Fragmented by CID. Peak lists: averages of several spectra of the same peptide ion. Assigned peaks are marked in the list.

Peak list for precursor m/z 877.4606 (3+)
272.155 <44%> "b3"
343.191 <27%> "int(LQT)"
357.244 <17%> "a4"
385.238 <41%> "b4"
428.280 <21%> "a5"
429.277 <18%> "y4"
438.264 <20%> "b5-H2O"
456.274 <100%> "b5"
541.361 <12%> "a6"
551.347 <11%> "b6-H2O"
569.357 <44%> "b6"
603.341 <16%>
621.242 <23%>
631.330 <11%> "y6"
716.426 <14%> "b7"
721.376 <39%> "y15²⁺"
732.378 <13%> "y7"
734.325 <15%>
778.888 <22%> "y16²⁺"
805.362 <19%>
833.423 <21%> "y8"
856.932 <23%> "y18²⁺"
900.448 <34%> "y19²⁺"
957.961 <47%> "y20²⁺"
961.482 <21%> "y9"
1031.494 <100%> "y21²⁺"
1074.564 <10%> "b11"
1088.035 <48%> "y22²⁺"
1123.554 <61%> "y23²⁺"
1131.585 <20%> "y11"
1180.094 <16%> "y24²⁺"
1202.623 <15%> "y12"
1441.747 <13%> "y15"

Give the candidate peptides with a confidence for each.
SALIAIFDSGVDPAAAGLQTTSDGKPK
Conf.: high, 99%